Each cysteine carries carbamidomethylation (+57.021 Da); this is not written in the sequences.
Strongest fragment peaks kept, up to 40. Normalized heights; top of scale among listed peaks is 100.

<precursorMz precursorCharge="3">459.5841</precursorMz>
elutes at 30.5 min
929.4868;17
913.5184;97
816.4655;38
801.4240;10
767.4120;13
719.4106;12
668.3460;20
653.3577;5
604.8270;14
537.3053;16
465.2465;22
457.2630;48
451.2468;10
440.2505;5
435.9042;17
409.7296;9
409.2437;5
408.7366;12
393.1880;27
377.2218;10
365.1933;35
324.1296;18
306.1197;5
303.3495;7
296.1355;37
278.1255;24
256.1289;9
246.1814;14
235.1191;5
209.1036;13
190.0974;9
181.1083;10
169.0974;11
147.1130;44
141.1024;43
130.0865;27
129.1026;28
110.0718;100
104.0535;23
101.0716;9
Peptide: APSAHPPTLQMVK, near certain
Mods: none; Elemental formula: C61H101N17O17S; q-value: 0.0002; Residues whose order the peaks leave open: A4-H5, T8-Q10
Matched peaks: 147.1130 y1+; 246.1814 y2+; 377.2218 y3+; 719.4106 y6+; 816.4655 y7+; 408.7366 y7++; 913.5184 y8+; 457.2630 y8++; 604.8270 y11++; 653.3577 y12++; 435.9042 y12+++; 169.0974 b2+; 256.1289 b3+; 129.1026 y1-H2O+; 130.0865 y1-NH3+; 141.1024 a2+; 181.1083 internal AH-CO; 209.1036 internal AH; 235.1191 internal HP; 278.1255 internal SAH-H2O; 296.1355 internal SAH; 393.1880 internal PSAH; 409.2437 internal PPTL; 440.2505 internal PTLQ; 537.3053 internal PPTLQ; 668.3460 internal PPTLQM; 101.0716 immonium Q; 104.0535 immonium M; 110.0718 immonium H

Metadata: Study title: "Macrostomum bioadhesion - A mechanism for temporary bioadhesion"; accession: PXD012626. The sample comes from Macrostomum lignano. Recorded for this sample: strain: DV1; material: tail tissue; extract: deglycosylated. The digesting enzyme was trypsin. Instrument = Q Exactive; fragmentation = HCD.